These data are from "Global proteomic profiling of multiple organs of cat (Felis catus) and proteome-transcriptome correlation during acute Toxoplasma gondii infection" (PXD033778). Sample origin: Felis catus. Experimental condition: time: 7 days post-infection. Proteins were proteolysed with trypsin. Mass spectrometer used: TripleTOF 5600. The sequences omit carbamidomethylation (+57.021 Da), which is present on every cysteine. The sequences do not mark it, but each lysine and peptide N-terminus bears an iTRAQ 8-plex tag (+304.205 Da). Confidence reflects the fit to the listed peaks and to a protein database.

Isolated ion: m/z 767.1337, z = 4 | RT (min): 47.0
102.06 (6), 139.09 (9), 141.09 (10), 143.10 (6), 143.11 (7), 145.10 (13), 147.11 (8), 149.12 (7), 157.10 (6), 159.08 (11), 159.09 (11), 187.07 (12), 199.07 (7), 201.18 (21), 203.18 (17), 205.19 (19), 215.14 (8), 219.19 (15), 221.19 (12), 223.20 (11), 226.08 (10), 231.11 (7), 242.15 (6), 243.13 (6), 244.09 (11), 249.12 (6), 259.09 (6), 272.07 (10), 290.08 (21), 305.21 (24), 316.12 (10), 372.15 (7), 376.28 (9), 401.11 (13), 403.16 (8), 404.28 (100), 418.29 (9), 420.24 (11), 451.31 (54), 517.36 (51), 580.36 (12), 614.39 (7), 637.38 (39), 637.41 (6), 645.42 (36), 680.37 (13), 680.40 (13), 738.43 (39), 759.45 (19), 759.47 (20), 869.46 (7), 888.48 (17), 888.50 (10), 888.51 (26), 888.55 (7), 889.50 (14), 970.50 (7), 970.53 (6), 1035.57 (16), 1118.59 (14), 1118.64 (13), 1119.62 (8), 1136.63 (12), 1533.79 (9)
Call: VIQNEFTLGEECELETMTGEK (near certain, 99%)
Mods: only the fixed ones; Backbone bonds with an ion: 13 of 20; Measured neutral mass: 3064.506 Da; Stretches of unproven order: L8-E15
Identified fragments: imm. E 102.06 | internal TG 159.08 | internal GE 187.07 | internal TL 215.14 | internal NE-H2O 226.08 | internal FT-H2O 231.11 | internal EL 243.13 | internal NE 244.09 | internal FT 249.12 | internal EE 259.09 | internal EC 290.08 | internal QNE 372.15 | a1 376.28 | internal CEL 403.16 | b1 404.28 | y1 451.31 | b2 517.36 | y2 580.36 | y3 637.38 | b3 645.42 | y4 738.43 | b4 759.47 | y5 869.46 | b5 888.51 | y6 970.53 | b6 1035.57 | b7-H2O 1118.64 | b7 1136.63